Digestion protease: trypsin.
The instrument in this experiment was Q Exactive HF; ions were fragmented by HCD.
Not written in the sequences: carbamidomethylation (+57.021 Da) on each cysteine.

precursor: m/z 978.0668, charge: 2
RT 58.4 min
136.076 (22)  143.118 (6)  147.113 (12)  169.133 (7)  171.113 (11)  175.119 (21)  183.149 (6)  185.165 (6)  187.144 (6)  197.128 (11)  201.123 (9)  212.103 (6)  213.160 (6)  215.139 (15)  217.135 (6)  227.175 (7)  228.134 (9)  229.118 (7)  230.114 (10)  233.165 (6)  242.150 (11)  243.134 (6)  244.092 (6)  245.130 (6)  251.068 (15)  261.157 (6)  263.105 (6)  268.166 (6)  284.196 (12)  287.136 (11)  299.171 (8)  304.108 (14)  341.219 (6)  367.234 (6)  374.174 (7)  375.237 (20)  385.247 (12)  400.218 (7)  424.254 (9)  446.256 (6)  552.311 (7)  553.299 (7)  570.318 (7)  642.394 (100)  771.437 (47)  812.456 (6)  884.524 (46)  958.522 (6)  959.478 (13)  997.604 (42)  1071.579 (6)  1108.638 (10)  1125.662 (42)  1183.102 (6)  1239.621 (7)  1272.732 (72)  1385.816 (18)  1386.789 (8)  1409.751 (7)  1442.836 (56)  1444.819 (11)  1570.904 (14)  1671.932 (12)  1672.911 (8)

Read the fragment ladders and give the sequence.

The precursor, m/z 978.0668 with charge state 2+, has neutral mass 1954.119 Da.

Here is the y series, read from the C-terminus and starting from water plus a proton (19.018):
y1 175.119: +156.101 = R
y3 375.237: +200.118 = possibly L/I + S, or T + V
y(n) 642.394: +267.157 = a gap that this step does not resolve
y(n) 771.437: +129.043 = E
y(n) 884.524: +113.087 = L/I
y(n) 997.604: +113.080 = L/I
y(n) 1125.662: +128.058 = Q
y(n) 1272.732: +147.070 = F
y(n) 1385.816: +113.084 = L/I
y(n) 1442.836: +57.020 = G
y(n) 1570.904: +128.068 = Q
Subtracting the last y ion from MH+: 384.22 = a gap that this step does not resolve

The b-ion series, read from the N-terminus, with a start of 1.007 (one proton):
b2 171.113: +170.106 = possibly A + V, or G + L/I
b3 284.196: +113.083 = L/I
b4 385.247: +101.051 = T
b6 570.318: +185.071 = possibly A + N, or G + Q

Together the steps give [170.106]LTQGLFQLLE[267.157][200.118]R, with each open stretch written as its mass. L = Leu or Ile.

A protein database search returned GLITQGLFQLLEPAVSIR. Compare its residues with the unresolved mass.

The gap of 170.106 is GL, calculated 170.106.
The gap of 267.157 is PAV, calculated 267.158.
The gap of 200.118 is SI, calculated 200.116.
Whole peptide: calculated 1954.125 Da, measured 1954.119.

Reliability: 0.99
Ions assigned: 143.118 a2 | 171.113 b2 | 175.119 y1 | 187.144 int IT-CO | 197.128 int IT-H2O | 201.123 int SI | 212.103 int TQ-H2O | 215.139 int IT | 227.175 int LI | 230.114 int TQ | 233.165 int LF-CO | 242.150 int QL | 243.134 int LE | 261.157 int LF | 268.166 int PAV | 284.196 b3 | 287.136 int TQG | 299.171 int QGL | 367.234 b4-H2O | 375.237 y3 | 385.247 b4 | 400.218 int ITQG | 552.311 b6-H2O | 553.299 b6-NH3 | 570.318 b6 | 642.394 y6 | 771.437 y7 | 812.456 b8-H2O | 884.524 y8 | 997.604 y9 | 1108.638 y10-NH3 | 1125.662 y10 | 1272.732 y11 | 1385.816 y12 | 1442.836 y13 | 1570.904 y14 | 1671.932 y15